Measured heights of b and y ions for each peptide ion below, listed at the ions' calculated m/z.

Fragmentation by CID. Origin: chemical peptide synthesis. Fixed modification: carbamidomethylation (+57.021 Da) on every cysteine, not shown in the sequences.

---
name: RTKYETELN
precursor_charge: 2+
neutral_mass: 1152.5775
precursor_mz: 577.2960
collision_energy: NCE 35
mz: [246.145, 258.156, 339.682, 375.187, 386.251, 390.206, 454.727, 476.235, 499.245, 511.269, 549.314, 605.278, 678.357, 768.341, 779.405, 896.436, 908.447, 1021.531]
intensity: [110, 50, 20, 20, 100, 60, 160, 50, 30, 999, 100, 20, 180, 20, 80, 10, 250, 110]
annotation: ["y2", "b2", "b5++", "y3", "b3", "b6++", "b7++", "y4", "y8++", "b8++", "b4", "y5", "b5", "y6", "b6", "y7", "b7", "b8"]

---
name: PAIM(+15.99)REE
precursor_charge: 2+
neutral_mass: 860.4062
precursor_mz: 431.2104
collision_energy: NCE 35
mz: [148.060, 169.097, 282.181, 293.163, 347.165, 357.684, 382.684, 580.240, 585.318, 693.324, 714.360, 764.361]
intensity: [30, 509, 140, 30, 90, 330, 30, 480, 30, 999, 40, 420]
annotation: ["y1", "b2", "b3", "b5++", "y5++", "b6++", "y6++", "y4", "b5", "y5", "b6", "y6"]

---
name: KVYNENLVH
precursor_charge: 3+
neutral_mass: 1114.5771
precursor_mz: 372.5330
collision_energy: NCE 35
mz: [156.077, 184.618, 228.171, 241.640, 253.142, 255.145, 306.161, 317.663, 363.182, 368.229, 391.234, 431.227, 444.714, 480.761, 482.272, 494.248, 505.277, 611.315, 634.320, 748.362]
intensity: [740, 37, 259, 222, 111, 518, 148, 925, 407, 74, 407, 296, 148, 148, 999, 74, 370, 37, 185, 74]
annotation: ["y1", "y3++", "b2", "y4++", "b4++", "y2", "y5++", "b5++", "y6++", "y3", "b3", "b7++", "y7++", "b8++", "y4", "y8++", "b4", "y5", "b5", "b6"]

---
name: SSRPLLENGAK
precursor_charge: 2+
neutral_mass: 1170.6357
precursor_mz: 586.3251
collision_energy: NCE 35
mz: [175.071, 218.150, 275.171, 327.700, 331.172, 372.716, 389.214, 392.222, 421.243, 428.225, 449.243, 477.754, 499.293, 513.272, 518.257, 541.309, 542.809, 631.341, 654.393, 744.425, 783.436, 841.478, 897.479, 954.500, 997.579, 1025.537]
intensity: [55, 68, 110, 41, 342, 41, 383, 41, 55, 96, 82, 383, 178, 233, 164, 246, 205, 123, 356, 150, 876, 862, 233, 274, 150, 999]
annotation: ["b2", "y2", "y3", "b6++", "b3", "y7++", "y4", "b7++", "y8++", "b4", "b8++", "b9++", "y9++", "b10++", "y5", "b5", "y10++", "y6", "b6", "y7", "b7", "y8", "b8", "b9", "y9", "b10"]

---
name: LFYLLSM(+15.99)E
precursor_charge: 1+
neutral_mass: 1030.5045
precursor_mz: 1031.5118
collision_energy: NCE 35
mz: [295.096, 382.128, 424.223, 495.212, 537.307, 608.296, 650.391, 737.423, 771.359, 884.459, 918.428]
intensity: [20, 140, 340, 360, 529, 350, 999, 370, 859, 859, 50]
annotation: ["y2", "y3", "b3", "y4", "b4", "y5", "b5", "b6", "y6", "b7", "y7"]

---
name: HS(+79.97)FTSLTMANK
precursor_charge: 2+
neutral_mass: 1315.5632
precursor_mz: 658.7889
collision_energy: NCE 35
mz: [261.156, 305.065, 320.610, 332.193, 339.186, 377.152, 382.702, 433.226, 452.133, 463.233, 493.196, 506.760, 528.715, 553.181, 564.281, 585.736, 590.259, 640.213, 677.365, 753.297, 764.397, 854.344, 865.445, 985.385, 1012.513, 1056.422, 1170.465, 1179.512]
intensity: [360, 370, 10, 519, 20, 20, 20, 40, 150, 509, 60, 40, 110, 130, 859, 150, 60, 769, 210, 150, 659, 190, 609, 220, 999, 360, 220, 569]
annotation: ["y2", "b2", "b5++", "y3", "y6++", "b6++", "y7++", "y8++", "b3", "y4", "b8++", "y9++", "b9++", "b4", "y5", "b10++", "y10++", "b5", "y6", "b6", "y7", "b7", "y8", "b8", "y9", "b9", "b10", "y10"]

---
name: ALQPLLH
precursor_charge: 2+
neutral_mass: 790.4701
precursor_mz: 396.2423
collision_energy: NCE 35
mz: [156.077, 185.128, 269.161, 304.182, 313.187, 360.724, 382.245, 479.298, 607.356, 636.408]
intensity: [30, 280, 30, 609, 420, 40, 40, 999, 470, 20]
annotation: ["y1", "b2", "y2", "y5++", "b3", "y6++", "y3", "y4", "y5", "b6"]

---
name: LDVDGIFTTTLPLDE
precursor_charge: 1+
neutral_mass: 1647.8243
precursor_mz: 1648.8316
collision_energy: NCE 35
mz: [473.224, 586.308, 613.319, 760.388, 788.404, 861.435, 889.451, 962.483, 1036.520, 1063.531, 1176.615, 1206.625, 1273.667, 1321.652, 1386.751, 1420.721, 1501.778, 1535.748]
intensity: [40, 10, 20, 50, 50, 70, 60, 170, 140, 150, 999, 70, 40, 50, 90, 70, 230, 40]
annotation: ["y4", "y5", "b6", "b7", "y7", "b8", "y8", "b9", "y9", "b10", "b11", "y11", "b12", "y12", "b13", "y13", "b14", "y14"]

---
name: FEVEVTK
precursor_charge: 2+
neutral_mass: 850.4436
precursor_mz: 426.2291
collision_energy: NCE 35
mz: [248.160, 277.118, 347.229, 376.187, 476.271, 505.229, 575.340, 704.383, 705.345]
intensity: [20, 480, 30, 30, 110, 10, 999, 100, 50]
annotation: ["y2", "b2", "y3", "b3", "y4", "b4", "y5", "y6", "b6"]